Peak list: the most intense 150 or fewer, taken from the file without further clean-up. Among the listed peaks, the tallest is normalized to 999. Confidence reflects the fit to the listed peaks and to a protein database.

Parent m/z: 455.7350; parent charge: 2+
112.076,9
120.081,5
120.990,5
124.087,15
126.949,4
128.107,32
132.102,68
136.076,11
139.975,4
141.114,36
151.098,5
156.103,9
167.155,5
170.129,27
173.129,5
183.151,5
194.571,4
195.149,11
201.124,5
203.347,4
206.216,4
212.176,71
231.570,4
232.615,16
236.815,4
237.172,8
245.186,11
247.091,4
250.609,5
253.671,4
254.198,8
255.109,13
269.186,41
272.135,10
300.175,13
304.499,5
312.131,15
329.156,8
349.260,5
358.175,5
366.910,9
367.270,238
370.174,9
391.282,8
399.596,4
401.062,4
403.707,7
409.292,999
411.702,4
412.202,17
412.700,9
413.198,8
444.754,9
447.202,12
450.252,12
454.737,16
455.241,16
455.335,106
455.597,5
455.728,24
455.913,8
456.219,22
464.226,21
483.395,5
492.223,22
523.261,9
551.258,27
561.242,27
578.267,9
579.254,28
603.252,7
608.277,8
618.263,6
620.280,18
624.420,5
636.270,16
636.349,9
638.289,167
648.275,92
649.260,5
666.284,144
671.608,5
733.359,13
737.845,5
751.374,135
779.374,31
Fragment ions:
mz,ion
132.10,y1 +L
245.19,y2 +L
272.14,b2 +DR
329.16,b3 +G
492.22,b4 +Y
579.25,b5 +S
666.28,b6 +S
779.37,b7 +L
255.11,b2-17
312.13,b3-17
561.24,b5-18
648.28,b6-18
649.26,b6-17
464.23,a4
551.26,a5
638.29,a6
751.37,a7
136.08,imm(Y)
Peptide matches:
1. DRGYSSLL [99%]
Calculated mass: 909.4556 Da | Intensity explained: 29% | Bonds covered: 6 of 7 | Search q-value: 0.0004 | Residues whose order the peaks leave open: D1-R2

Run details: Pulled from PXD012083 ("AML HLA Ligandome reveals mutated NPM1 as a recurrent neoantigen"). Sample organism: Homo sapiens. No digest: the peptides were measured without adding a protease. These are HCD spectra.